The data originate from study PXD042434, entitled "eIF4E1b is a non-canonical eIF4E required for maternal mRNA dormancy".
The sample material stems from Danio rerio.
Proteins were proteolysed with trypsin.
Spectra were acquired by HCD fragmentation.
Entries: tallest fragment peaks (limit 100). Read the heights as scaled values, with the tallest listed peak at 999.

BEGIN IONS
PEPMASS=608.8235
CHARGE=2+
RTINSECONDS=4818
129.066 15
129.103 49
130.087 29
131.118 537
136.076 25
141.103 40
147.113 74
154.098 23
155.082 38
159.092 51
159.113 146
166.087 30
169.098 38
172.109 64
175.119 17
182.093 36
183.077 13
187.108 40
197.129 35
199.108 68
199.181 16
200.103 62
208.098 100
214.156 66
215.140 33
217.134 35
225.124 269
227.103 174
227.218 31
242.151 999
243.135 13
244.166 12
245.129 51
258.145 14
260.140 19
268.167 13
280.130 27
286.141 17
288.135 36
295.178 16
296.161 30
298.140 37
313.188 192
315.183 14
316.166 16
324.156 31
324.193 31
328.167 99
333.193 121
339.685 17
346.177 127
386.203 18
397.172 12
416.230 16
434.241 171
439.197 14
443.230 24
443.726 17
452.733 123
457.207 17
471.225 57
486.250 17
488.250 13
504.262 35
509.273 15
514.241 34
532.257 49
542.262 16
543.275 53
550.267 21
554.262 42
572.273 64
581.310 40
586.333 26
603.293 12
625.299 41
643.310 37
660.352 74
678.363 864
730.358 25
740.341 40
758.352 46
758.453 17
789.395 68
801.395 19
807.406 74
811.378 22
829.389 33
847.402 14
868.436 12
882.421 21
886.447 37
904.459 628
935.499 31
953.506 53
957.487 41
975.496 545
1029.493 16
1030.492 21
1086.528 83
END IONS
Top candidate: LQAPEPFTWK [99%]
Modifications: none; Molecular formula: C59H85N13O15; Theoretical neutral mass: 1215.6288 Da; Precursor error: +3.0 ppm; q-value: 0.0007; Cleavage: one end was not made by the enzyme
Matched peaks: y1 +K 147.113 | y2 +W 333.193 | y3 +T 434.241 | y4 +F 581.310 | y5 +P 678.363 | y5 2+ 339.685 | y6 +E 807.406 | y7 +P 904.459 | y7 2+ 452.733 | y8 +A 975.496 | y8 2+ 488.250 | b2 +LQ 242.151 | b3 +A 313.188 | y1-H2O 129.103 | y1-NH3 130.087 | y2-H2O 315.183 | y2-NH3 316.166 | y3-H2O 416.230 | y5-H2O 660.352 | y6-H2O 789.395 | y7-H2O 886.447 | y7-H2O 2+ 443.726 | y8-H2O 957.487 | y9-NH3 1086.528 | y9-H2O 2+ 543.275 | b2-NH3 225.124 | b3-H2O 295.178 | b3-NH3 296.161 | a2 214.156 | internal AP-CO 141.103 | internal AP 169.098 | internal QA-CO 172.109 | internal PE-CO 199.108 | internal QA 200.103 | internal PF-CO 217.134 | internal PE 227.103 | internal PF 245.129 | internal TW-CO 260.140 | internal APE-H2O 280.130 | internal TW 288.135 | internal APE 298.140 | internal PEP 324.156 | internal PFT-H2O 328.167 | internal PFT 346.177 | internal PEPF 471.225 | internal PFTW 532.257 | internal PEPFT 572.273 | internal PEPFTW 758.352 | immonium W 159.092